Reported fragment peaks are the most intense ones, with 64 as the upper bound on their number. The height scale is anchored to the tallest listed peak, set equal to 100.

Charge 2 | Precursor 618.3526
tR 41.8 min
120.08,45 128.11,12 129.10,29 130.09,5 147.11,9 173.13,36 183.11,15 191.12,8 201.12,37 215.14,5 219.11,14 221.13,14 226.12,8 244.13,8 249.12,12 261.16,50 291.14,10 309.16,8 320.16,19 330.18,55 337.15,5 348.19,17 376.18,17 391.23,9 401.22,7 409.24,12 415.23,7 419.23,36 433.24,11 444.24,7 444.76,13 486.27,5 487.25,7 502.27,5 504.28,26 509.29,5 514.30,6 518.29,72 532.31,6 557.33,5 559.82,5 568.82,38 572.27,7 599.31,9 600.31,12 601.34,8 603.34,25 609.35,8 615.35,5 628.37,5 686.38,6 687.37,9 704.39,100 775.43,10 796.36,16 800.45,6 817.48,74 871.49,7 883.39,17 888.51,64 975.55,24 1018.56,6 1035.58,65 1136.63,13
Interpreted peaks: imm. F = 120.08 | y(1)-H2O = 129.10 | y(1)-NH3 = 130.09 | y(1) = 147.11 | a(2) = 173.13 | b(2)-H2O = 183.11 | internal-FA-CO = 191.12 | b(2) = 201.12 | internal-IT = 215.14 | internal-FA = 219.11 | internal-TF-CO = 221.13 | y(2)-NH3 = 244.13 | internal-TF = 249.12 | y(2) = 261.16 | internal-TFA = 320.16 | b(3)-H2O = 330.18 | b(3) = 348.19 | y(3) = 376.18 | a(4) = 391.23 | b(4)-H2O = 401.22 | y(7)++ = 409.24 | b(4) = 419.23 | internal-TFAI = 433.24 | internal-TVKD = 444.24 | y(8)++ = 444.76 | y(4)-H2O = 486.27 | y(4)-NH3 = 487.25 | y(4) = 504.28 | y(9)-H2O++ = 509.29 | b(5)-H2O = 514.30 | y(9)++ = 518.29 | b(5) = 532.31 | y(10)-H2O++ = 559.82 | y(10)++ = 568.82 | y(5) = 603.34 | prec-H2O++ = 609.35 | b(6)-H2O = 615.35 | y(6)-H2O = 686.38 | y(6)-NH3 = 687.37 | y(6) = 704.39 | y(7)-NH3 = 800.45 | y(7) = 817.48 | y(8)-NH3 = 871.49 | y(8) = 888.51 | b(9) = 975.55 | y(9)-NH3 = 1018.56 | y(9) = 1035.58 | y(10) = 1136.63
Best hit: VTFAITVKDNK
ID confidence: 99%
Modified residues: none
Formula: C56H94N14O17
Matched intensity: 88%
Precursor neutral mass: 1234.691 Da

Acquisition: Sample conditions: organism: Lactiplantibacillus plantarum; strain: PCM 2675; material: extracellular vesicles; medium: MRS agar. The proteins underwent trypsin digestion. Data were collected on Q Exactive HF.